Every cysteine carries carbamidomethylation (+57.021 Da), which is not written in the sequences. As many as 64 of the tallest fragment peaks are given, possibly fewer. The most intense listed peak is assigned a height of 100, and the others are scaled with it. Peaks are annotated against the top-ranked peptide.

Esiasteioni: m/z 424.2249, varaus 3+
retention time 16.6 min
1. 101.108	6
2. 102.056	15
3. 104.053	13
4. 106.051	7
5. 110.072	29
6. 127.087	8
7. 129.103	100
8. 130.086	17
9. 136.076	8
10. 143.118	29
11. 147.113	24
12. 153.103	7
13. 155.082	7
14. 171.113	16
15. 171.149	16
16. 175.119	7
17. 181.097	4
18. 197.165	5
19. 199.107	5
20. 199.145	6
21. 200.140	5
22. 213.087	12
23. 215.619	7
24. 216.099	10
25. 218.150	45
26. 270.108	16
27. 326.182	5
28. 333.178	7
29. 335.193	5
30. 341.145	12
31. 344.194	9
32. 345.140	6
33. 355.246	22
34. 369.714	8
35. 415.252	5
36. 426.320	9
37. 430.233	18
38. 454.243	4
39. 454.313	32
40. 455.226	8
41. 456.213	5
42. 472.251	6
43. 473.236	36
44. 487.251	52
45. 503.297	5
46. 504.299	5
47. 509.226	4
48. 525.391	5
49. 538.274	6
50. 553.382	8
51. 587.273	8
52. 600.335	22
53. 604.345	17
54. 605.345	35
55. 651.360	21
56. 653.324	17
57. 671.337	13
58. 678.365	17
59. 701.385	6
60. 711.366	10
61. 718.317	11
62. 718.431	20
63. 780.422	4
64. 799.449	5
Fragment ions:
147.113,y1 +K
218.150,y2 +A
333.178,y3 +D
430.233,y4 +P
215.619,y4(2+)
487.251,y5 +G
600.335,y6 +L
701.385,y7 +T
344.194,b4
473.236,b5 +E
671.337,b7 +PT
129.103,y1-H2O
130.086,y1-NH3
200.140,y2-H2O
780.422,y8-H2O
199.107,b2-NH3
326.182,b4-H2O
455.226,b5-H2O
456.213,b5-NH3
653.324,b7-H2O
101.108,a1
216.099,internal-SGA
270.108,internal-GPD
341.145,internal-GPDA
345.140,internal-SGAE
102.056,imm E
Assignment: KSGAEPTLGPDAK (99%)
Monoisotopic mass: 1269.6565 Da
Explained intensity: 51%
Backbone bonds with an ion: 9 of 12
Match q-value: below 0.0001
Neutral mass: 1269.653 Da
Order not shown by the fragments: K1-A4
Probable co-eluting peptide: RVVVVMDHTSK (3+, m/z 424.24): y3 335.193, b3 355.246, b4 454.313, y4 472.251, b5 553.382, y6 718.317, b7 799.449

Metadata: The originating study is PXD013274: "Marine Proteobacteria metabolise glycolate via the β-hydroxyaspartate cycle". Sample species: Paracoccus denitrificans PD1222. Experimental condition: strain: PD1222; material: cells; time: mid-exponential phase; extract: SDS lysate, tryptic peptides (SP3). enzyme=trypsin. Tandem mass spectra were obtained on Q Exactive.